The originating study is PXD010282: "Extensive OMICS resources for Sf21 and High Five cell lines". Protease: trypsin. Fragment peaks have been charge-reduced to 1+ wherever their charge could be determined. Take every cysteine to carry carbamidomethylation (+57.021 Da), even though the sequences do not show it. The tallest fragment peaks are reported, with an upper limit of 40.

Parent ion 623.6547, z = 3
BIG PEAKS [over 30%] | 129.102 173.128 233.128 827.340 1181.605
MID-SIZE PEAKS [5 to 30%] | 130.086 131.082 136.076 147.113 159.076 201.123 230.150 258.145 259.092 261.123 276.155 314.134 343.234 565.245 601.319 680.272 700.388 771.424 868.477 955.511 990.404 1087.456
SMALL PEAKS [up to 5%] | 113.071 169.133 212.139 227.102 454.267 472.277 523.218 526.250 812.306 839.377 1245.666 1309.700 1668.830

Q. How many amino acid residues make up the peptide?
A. 17 residues in total.

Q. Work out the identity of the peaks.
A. [(147.11, "y1"), (343.23, "y3"), (472.28, "y4"), (601.32, "y5"), (700.39, "y6"), (771.42, "y7"), (868.48, "y8"), (955.51, "y9"), (1181.61, "y11"), (1309.70, "y12"), (1668.83, "y15"), (201.12, "b2"), (129.10, "y1-H2O"), (130.09, "y1-NH3"), (454.27, "y4-H2O"), (173.13, "a2"), (212.14, "int TK-H2O"), (227.10, "int PE"), (230.15, "int TK"), (259.09, "int EE"), (314.13, "int PES"), (526.25, "int PAVEE")]

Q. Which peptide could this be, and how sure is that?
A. SLEETKPESPAVEEPVK
Match probability: 99%